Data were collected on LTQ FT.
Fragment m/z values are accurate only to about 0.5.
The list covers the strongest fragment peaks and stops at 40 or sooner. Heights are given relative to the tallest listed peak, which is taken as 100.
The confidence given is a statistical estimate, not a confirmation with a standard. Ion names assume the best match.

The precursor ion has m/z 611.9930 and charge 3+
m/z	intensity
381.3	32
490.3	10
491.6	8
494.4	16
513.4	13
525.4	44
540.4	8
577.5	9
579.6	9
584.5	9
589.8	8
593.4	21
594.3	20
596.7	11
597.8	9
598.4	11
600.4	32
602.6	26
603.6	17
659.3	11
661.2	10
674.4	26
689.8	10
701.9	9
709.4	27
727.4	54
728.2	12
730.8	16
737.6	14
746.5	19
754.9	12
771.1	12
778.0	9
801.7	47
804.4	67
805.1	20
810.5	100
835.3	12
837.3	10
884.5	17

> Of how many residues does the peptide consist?
It contains 16 residues.

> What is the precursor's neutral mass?
Result 1832.957 Da; calc: (m/z − 1.00728) × 3.

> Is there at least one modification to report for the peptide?
Yes, it bears oxidation on K16.

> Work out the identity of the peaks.
810.5,y14++
727.4,b13++
801.7,y14-H2O++
381.3,y3
709.4,y6
746.5,y13++
884.5,b8
494.4,y4
737.6,y13-H2O++ or b7-H2O
513.4,b5
771.1,b14++
540.4,y9++

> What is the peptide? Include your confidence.
TLQGLEIELQSQLSMK(+15.99)
P(correct): 99%

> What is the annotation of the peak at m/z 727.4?
Peak m/z 727.4 -> b13++: the first 13 residues (TLQGLEIELQSQL), charge 2+.

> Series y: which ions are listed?
y3, y4, y6, y9, y13 and y14.